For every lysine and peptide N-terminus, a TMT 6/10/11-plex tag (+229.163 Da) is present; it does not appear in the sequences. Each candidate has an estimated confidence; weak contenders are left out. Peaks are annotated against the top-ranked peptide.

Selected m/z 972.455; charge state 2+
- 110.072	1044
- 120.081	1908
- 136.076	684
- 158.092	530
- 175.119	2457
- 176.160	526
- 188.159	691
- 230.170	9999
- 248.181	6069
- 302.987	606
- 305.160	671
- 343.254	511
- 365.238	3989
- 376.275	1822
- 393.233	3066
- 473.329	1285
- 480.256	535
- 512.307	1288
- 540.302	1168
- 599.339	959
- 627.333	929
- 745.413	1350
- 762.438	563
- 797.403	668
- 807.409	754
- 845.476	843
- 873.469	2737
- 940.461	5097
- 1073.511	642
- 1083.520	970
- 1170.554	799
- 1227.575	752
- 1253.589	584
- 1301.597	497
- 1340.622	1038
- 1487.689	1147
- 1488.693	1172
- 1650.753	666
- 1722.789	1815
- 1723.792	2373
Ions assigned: 175.119: y1 | 480.256: y4 | 807.409: y7 | 1083.520: y9 | 1170.554: y10 | 393.233: b1 | 540.302: b2 | 627.333: b3 | 158.092: y1-NH3 | 305.160: y2-NH3 | 1253.589: y11-CH4SO | 1340.622: y12-CH4SO | 1487.689: y13-CH4SO | 797.403: b5-CH4SO | 1073.511: b7-CH4SO | 1301.597: b9-CH4SO | 365.238: a1 | 512.307: a2 | 599.339: a3 | 940.461: prec-CH4SO^2 | 120.081: imm. F | 136.076: imm. Y | 230.170: intact tag | 1488.693: y13-CH4SO+i
Peptide candidates:
1) YFSM[+15.9949]SFENNVASFR, 99%
Calculated monoisotopic mass: 1942.9086 Da; Matched intensity: 64%; Backbone bonds with an ion: 8 of 13; Protein: Titin (TTN, A0A5F5PKC5); Organism: Equus caballus; Observed mass: 1942.895 Da

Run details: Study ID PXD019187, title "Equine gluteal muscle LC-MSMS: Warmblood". Sample: Equus caballus. The study asks which molecular changes drive myofibrillar myopathy (MFM) in Warmblood horses. Gluteus medius biopsies from 5 MFM and 4 control Warmblood horses were profiled by TMT10 quantitative proteomics alongside a separate mRNA-seq dataset. Snap-frozen gluteal muscle in RIPA buffer; FASP trypsin digest; C18 desalting; TMT10 labelling, pooled; OFFGEL fractionation into 12 fractions; EASY-nLC 1200 C18 nano-LC; Q Exactive HF-X, top 20 HCD. Sample details: strain: Warmblood; material: gluteus medius muscle; mixed groups: myofibrillar myopathy and control horses in one TMT10 set; extract: RIPA buffer protein extract, tryptic peptides. The peptides result from digestion with trypsin.